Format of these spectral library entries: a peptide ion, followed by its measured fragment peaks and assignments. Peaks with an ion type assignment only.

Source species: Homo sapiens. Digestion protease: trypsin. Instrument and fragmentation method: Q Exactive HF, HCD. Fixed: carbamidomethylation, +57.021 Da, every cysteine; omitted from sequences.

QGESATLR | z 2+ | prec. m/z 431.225
112.087 8 imm. R-NH3
157.109 6 y1-H2O
158.093 17 a2
168.076 25 b2-H2O
169.061 23 b2-NH3
175.119 100 y1
186.088 6 b2
271.177 6 y2-NH3
288.203 24 y2
297.117 6 b3-H2O
298.103 13 b3-NH3
385.135 6 b4-NH3
389.251 49 y3
422.220 56 parent-H2O^2+
442.281 5 y4-H2O
460.288 36 y4
529.311 6 y5-H2O
547.319 58 y5
658.354 7 y6-H2O
733.383 21 y7
P(correct): 99%